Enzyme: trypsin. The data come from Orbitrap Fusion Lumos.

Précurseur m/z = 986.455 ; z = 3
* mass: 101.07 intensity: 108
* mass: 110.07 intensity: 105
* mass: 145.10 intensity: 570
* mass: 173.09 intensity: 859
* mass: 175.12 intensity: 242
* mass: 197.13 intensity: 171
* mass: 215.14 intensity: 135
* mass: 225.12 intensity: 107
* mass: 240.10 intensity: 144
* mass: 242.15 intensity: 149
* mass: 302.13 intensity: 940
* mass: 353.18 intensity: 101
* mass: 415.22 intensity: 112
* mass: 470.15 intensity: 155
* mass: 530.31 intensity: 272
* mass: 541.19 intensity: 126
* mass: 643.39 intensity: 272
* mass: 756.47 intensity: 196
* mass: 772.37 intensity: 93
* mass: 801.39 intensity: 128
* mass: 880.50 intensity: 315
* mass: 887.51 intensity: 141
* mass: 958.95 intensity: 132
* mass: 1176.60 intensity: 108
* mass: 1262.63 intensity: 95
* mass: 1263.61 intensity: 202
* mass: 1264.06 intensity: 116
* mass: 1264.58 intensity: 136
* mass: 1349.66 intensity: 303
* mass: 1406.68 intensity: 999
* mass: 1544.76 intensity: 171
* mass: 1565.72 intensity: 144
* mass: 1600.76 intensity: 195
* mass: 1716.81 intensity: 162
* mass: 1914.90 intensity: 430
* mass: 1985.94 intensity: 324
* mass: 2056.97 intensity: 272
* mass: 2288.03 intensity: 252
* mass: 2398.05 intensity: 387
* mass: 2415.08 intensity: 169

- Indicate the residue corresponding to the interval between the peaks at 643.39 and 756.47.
  Between the peaks lies a gap of 113.08, matching leucine or isoleucine (L/I), for which the residue mass is 113.08.

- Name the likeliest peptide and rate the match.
  TAELQQDDAAGAADGHGSSC(+57.02)QMLLNQLR - 0.99

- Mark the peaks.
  [(1406.68, "y12"), (302.13, "b3"), (173.09, "b2"), (145.10, "a2"), (1914.90, "y18"), (2398.05, "y23-NH3"), (1985.94, "y19"), (1349.66, "y11"), (2056.97, "y20"), (530.31, "y4"), (643.39, "y5"), (175.12, "y1"), (756.47, "y6"), (1600.76, "y14"), (2415.08, "y23"), (242.15, "internal LQ"), (887.51, "y7"), (415.22, "b4"), (101.07, "immonium Q"), (110.07, "immonium H"), (1262.63, "y10"), (772.37, "y13++")]

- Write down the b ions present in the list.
  b2, b3 and b4.